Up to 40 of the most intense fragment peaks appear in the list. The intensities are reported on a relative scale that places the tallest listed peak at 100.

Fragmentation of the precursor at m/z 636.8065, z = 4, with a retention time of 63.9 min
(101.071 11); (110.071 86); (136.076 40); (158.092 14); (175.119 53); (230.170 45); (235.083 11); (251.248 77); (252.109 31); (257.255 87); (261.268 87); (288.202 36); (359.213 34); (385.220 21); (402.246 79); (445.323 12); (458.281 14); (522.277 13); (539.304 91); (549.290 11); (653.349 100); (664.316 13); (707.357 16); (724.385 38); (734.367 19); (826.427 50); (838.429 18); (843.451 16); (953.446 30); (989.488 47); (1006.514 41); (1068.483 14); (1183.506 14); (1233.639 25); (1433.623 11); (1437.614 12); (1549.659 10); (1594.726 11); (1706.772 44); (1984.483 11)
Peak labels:
175.119 y1+ +R
288.202 y2+ +L
402.246 y3+ +N
539.304 y4+ +H
653.349 y5+ +N
724.385 y6+ +A
838.429 y7+ +N
953.446 y8+ +D
1068.483 y9+ +D
1183.506 y10+ +D
359.213 b1+ +[+229.1629]-E
458.281 b2+ +V
843.451 b5+ +NRD
1006.514 b6+ +Y
1233.639 b8+ +IN
1706.772 b12+
158.092 y1-NH3+
385.220 y3-NH3+
522.277 y4-NH3+
707.357 y6-NH3+
826.427 b5-NH3+
989.488 b6-NH3+
252.109 NH internal
101.071 imm(Q)
110.071 imm(H)
136.076 imm(Y)
230.170 intact tag
Proposed peptide: [+229.1629]-EVNRDYINQDDDNANHNLR [99%]
Chemical formula: C101[13C]4H163N34[15N]O39
Precursor error: +0.7 ppm
Explained intensity: 73%
Backbone bonds with an ion: 15 of 18
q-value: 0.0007
Source protein: Nicotinamide mononucleotide adenylyltransferase (MGAL_10B009815, A0A8B6DZF1)
Position in protein: 124-142
Organism: Mytilus galloprovincialis
Order not shown by the fragments: N3-D5, I7-N8

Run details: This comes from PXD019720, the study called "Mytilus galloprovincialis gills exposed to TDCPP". Sample organism: Mytilus galloprovincialis. Gill proteins extracted in urea/thiourea/CHAPS, pooled (4 gills), acetone-precipitated, reduced, alkylated, trypsin-digested, TMT6plex-labelled, high-pH reversed-phase fractionated (8 fractions); nanoLC-MS/MS on an LTQ Orbitrap Elite. The sample: run type: fraction series; material: gills; mixed conditions: control, solvent control (acetone) and TDCPP 10 µg/L at 7 and 28 days; extract: high pH reversed-phase peptide fraction; fraction: fraction 1. Digestion protease: trypsin. The peptides were measured on LTQ Orbitrap Elite.